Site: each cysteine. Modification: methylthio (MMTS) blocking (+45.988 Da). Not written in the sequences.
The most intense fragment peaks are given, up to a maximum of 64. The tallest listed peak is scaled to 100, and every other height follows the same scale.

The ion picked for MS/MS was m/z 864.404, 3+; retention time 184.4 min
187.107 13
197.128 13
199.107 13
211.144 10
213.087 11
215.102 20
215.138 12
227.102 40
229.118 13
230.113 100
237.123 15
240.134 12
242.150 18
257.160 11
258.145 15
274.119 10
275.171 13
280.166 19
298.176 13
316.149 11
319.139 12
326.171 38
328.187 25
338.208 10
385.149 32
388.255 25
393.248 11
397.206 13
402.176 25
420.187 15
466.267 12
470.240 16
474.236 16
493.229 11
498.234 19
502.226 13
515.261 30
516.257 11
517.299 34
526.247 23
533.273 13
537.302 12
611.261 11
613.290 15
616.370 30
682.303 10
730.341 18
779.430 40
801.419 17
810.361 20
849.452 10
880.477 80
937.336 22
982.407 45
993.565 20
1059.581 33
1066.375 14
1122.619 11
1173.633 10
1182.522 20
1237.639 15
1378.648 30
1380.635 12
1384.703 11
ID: GNFTLPEVAECFDEITYVELQK 0.99
Mods: only the fixed ones
Elemental formula: C116H175N25O38S2
Matched intensity: 37%
Bonds covered: 13 of 21
Protein match: Heterogeneous nuclear ribonucleoprotein U (HNRNPU, Q00839)
Position in protein: 638-659
Protein's organism: Homo sapiens
Residues whose order the peaks leave open: G1-F3, P6-C11, Q21-K22
Ions assigned: 275.17 (y2); 388.26 (y3); 517.30 (y4); 616.37 (y5); 779.43 (y6); 880.48 (y7); 993.57 (y8); 1122.62 (y9); 1237.64 (y10); 1384.70 (y11); 319.14 (b3); 420.19 (b4); 533.27 (b5); 257.16 (y2-H2O); 258.15 (y2-NH3); 402.18 (b4-H2O); 515.26 (b5-H2O); 613.29 (b6-NH3); 326.17 (PEV internal); 397.21 (PEVA internal); 493.23 (TYVE internal)

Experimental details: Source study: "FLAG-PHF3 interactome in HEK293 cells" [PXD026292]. The material is from Homo sapiens. Conditions of this sample: strain: HEK293T; material: cells (anti-FLAG immunoprecipitate); time: 48 h after transfection; extract: glycine eluate, trypsin digest. Enzyme used for proteolysis: trypsin. The spectra come from Q Exactive, and fragmentation was by HCD.